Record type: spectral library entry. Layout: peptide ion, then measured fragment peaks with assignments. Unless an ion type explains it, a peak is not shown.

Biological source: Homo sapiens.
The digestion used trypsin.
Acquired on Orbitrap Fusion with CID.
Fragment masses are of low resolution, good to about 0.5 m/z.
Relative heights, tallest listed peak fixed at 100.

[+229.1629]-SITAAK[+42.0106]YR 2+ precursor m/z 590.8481
m=317.19;h=12 <b1>
m=376.27;h=10 <y6^2>
m=402.33;h=8 <a2>
m=430.26;h=12 <b2>
m=491.11;h=7 <y3-NH3>
m=531.29;h=17 <b3>
m=579.25;h=31 <y4>
m=580.35;h=7 <y4 M+1>
m=582.02;h=100 <precursor-H2O^2>
m=650.36;h=14 <y5>
m=673.42;h=13 <b5>
m=751.28;h=22 <y6>
m=843.45;h=30 <b6>
m=864.46;h=16 <y7>
Match confidence: near certain, 99%

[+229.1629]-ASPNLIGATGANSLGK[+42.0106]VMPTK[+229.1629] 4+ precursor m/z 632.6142
m=287.82;h=20 <y3^2>
m=353.34;h=12 <y4^2>
m=376.46;h=7 <y1>
m=441.87;h=9 <b7^2>
m=477.42;h=21 <y2>
m=528.01;h=24 <b9^2>
m=574.37;h=100 <y3>
m=591.95;h=9 <b11^2>
m=599.52;h=19 <b4>
m=673.64;h=8 <y10^2>
m=705.55;h=20 <y4>
m=709.03;h=4 <y11^2>
m=737.74;h=13 <y12^2>
m=788.21;h=6 <y13^2>
m=852.29;h=10 <y15^2>
m=862.85;h=40 <b16^2>
m=912.37;h=49 <b17^2>
m=977.97;h=18 <b18^2>
Match confidence: near certain, 99%